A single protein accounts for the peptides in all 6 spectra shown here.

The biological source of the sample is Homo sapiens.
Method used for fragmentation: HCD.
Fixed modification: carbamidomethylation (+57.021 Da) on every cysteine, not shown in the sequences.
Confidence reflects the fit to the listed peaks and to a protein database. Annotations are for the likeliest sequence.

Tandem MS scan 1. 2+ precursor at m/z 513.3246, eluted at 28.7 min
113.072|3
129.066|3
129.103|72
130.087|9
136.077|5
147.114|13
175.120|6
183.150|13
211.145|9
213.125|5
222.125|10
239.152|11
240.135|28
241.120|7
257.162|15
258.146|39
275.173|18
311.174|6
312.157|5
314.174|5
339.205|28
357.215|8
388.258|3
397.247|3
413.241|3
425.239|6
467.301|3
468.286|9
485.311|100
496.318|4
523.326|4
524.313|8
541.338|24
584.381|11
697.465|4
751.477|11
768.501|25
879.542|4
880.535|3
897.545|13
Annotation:
y1-18: 129.103
y1-17: 130.087
y1: 147.114
int(PI-28): 183.150
int(PI): 211.145
b4-17^2: 213.125
b2-18: 240.135
b2-17: 241.120
y2-18: 257.162
b2: 258.146
y2: 275.173
b3-18: 311.174
b3-17: 312.157
int(EAL): 314.174
int(PIQ): 339.205
y3: 388.258
int(EALV): 413.241
b4-17: 425.239
y4-18: 467.301
y4-17: 468.286
y4: 485.311
b5-18: 523.326
b5-17: 524.313
b5: 541.338
y5: 584.381
y6: 697.465
b7: 751.477
y7: 768.501
b8: 879.542
y8: 897.545
ID: KEALVPIQK, high, 99%

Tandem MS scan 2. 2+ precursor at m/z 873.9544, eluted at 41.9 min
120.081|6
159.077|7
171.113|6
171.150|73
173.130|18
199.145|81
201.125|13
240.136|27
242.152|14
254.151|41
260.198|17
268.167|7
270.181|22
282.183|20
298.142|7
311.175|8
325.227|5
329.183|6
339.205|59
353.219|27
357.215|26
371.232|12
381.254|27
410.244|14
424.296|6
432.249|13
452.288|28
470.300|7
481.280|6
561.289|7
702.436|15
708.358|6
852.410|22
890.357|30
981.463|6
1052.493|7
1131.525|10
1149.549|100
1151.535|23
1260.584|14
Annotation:
immonium F: 120.081
int(AS): 159.077
int(VA): 171.113
a2: 171.150
int(SI-28): 173.130
b2: 199.145
int(SI): 201.125
int(IQ): 242.152
y2: 260.198
b3: 270.181
int(PAE): 298.142
int(SIQ-18): 311.175
int(SIQ): 329.183
b4-18: 339.205
b4: 357.215
int(VASI): 371.232
int(IQPA): 410.244
y4: 432.249
b5-18: 452.288
b5: 470.300
y5: 561.289
y6: 708.358
y8: 852.410
y9: 981.463
y10: 1052.493
y11-18: 1131.525
y11: 1149.549
y12-17: 1260.584
ID: VVASIQPAEGSFEGDLK, high, 99%

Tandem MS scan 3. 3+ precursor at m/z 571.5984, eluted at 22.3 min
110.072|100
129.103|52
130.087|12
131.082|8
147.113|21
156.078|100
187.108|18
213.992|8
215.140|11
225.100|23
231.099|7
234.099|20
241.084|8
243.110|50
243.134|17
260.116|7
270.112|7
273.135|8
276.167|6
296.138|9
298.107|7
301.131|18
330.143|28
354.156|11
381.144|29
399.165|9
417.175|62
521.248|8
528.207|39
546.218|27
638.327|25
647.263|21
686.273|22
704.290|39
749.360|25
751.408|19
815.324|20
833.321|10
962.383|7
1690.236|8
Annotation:
immonium H: 110.072
a2: 131.082
y1: 156.078
int(LE-28): 215.140
y2-18: 225.100
int(TE): 231.099
y2: 243.110
int(LE): 243.134
b3: 296.138
y3: 330.143
y4-18: 399.165
y4: 417.175
b5-18: 521.248
y5-18: 528.207
y5: 546.218
b6: 638.327
y6: 647.263
y7-18: 686.273
y7: 704.290
b7: 751.408
y8-18: 815.324
y8: 833.321
y9: 962.383
ID: GTHKDVLEEGTESSSH, high, 99%

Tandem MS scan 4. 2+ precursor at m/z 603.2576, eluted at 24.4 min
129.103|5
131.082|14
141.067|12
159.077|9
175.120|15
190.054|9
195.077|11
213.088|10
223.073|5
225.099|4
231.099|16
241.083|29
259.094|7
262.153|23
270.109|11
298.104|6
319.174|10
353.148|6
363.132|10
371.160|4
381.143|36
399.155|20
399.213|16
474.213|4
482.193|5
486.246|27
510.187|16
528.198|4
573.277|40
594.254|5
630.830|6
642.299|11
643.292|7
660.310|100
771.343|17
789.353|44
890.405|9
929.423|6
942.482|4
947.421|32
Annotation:
int(GT-28): 131.082
int(GT-18): 141.067
int(GT): 159.077
y1: 175.120
int(SH): 225.099
a2: 231.099
b2-18: 241.083
b2: 259.094
y2: 262.153
b3-18: 298.104
b4-18: 399.155
y3: 399.213
y9^2: 474.213
y4: 486.246
b5-18: 528.198
y5: 573.277
parent-18^2: 594.254
y6-18: 642.299
y6: 660.310
y7-18: 771.343
y7: 789.353
y8: 890.405
y9: 947.421
ID: EEGTESSSHSR, high, 99%

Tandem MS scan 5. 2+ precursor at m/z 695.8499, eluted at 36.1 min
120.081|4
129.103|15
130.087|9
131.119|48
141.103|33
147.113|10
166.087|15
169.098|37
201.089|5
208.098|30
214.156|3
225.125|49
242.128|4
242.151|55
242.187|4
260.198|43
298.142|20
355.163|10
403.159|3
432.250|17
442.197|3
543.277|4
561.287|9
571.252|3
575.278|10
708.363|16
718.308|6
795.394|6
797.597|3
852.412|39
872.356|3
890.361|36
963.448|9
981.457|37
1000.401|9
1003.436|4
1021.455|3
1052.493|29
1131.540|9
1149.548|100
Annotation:
immonium F: 120.081
y1-18: 129.103
y1-17: 130.087
int(PA-28): 141.103
y1: 147.113
int(PA): 169.098
int(AE): 201.089
a2: 214.156
b2-17: 225.125
b2: 242.151
y2-18: 242.187
y2: 260.198
int(PAE): 298.142
int(PAEG): 355.163
y4: 432.250
int(PAEGS): 442.197
y5-18: 543.277
y5: 561.287
y11^2: 575.278
y6: 708.363
y7: 795.394
y8: 852.412
y9-18: 963.448
y9: 981.457
y10: 1052.493
y11-18: 1131.540
y11: 1149.548
ID: IQPAEGSFEGDLK, high, 99%

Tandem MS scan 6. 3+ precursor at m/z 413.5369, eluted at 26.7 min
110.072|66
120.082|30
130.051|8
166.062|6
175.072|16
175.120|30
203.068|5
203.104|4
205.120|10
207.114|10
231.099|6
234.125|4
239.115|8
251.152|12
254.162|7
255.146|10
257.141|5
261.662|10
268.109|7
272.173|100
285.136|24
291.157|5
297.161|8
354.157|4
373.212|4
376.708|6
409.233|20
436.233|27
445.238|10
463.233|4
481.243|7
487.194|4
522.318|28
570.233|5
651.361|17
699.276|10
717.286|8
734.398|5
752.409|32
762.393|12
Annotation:
immonium H: 110.072
immonium F: 120.082
a2: 175.072
y1: 175.120
b2: 203.068
int(TE-28): 203.104
y3^2: 205.120
int(TE): 231.099
int(HT): 239.115
int(LH): 251.152
y2-18: 254.162
y2-17: 255.146
int(FH-28): 257.141
y4^2: 261.662
y2: 272.173
int(FH): 285.136
y7^3: 297.161
y6^2: 376.708
y3: 409.233
y7-18^2: 436.233
y7^2: 445.238
int(HTEL): 481.243
b4: 487.194
y4: 522.318
b5-18: 570.233
y5: 651.361
b6-18: 699.276
b6: 717.286
y6-18: 734.398
y6: 752.409
ID: DSFHTELHPR, high, 99%

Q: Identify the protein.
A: Dickkopf-like protein 1 (DKKL1, Q9UK85).

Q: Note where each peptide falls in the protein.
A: VVASIQPAEGSFEGDLK (123-139), IQPAEGSFEGDLK (127-139), KEALVPIQK (146-154), DSFHTELHPR (157-166), GTHKDVLEEGTESSSH (207-222), EEGTESSSHSR (214-224).

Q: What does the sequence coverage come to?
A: covered=54; length=242 residues; coverage=22%